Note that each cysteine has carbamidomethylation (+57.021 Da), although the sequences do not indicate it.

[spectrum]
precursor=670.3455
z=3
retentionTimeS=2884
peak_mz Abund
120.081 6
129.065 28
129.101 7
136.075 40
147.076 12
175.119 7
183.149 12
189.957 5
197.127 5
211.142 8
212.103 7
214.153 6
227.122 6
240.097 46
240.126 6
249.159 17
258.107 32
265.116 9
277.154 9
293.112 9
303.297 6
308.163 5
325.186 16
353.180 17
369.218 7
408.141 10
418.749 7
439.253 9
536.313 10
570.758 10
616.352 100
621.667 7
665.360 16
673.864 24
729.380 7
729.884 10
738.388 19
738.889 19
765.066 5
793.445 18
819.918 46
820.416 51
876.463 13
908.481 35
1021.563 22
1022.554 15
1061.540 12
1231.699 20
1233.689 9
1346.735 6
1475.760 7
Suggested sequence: EQIYEDPLIDKETFLR, probability 0.99
Modified residues: none
Calculated monoisotopic mass: 2008.0153 Da
Matched intensity: 78%
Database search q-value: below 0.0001
Order taken from the database: E1-Q2, P7-L8, T13-L15
Peak identities: 616.352 = y10(2+), 820.416 = y13(2+)+i, 819.918 = y13(2+), 240.097 = b2-H2O, 136.075 = Imm-Y, 908.481 = y7, 258.107 = b2, 673.864 = y11(2+), 1021.563 = y8, 1231.699 = y10, 738.889 = y12(2+)+i, 738.388 = y12(2+), 793.445 = y6, 353.180 = b3-H2O, 249.159 = IY-CO internal, 665.360 = y5, 876.463 = y14(2+), 183.149 = PL-CO internal, 536.313 = y4, 408.141 = YED internal, 729.884 = y12-NH3(2+), 265.116 = YE-CO internal, 293.112 = YE internal, 277.154 = IY internal, 439.253 = DPLI internal, 211.142 = PL internal, 175.119 = y1, 1475.760 = y12, 729.380 = y12-H2O(2+), 120.081 = Imm-F, 1346.735 = y11

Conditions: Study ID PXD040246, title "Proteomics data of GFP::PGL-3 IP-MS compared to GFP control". Sample origin: Caenorhabditis elegans. Sample details: material: embryos; treatment: heat stress (26 °C); extract: GFP-Trap immunoprecipitation. Enzyme used for proteolysis: trypsin. Fragmentation was carried out by HCD, with Orbitrap Exploris 480 as the instrument.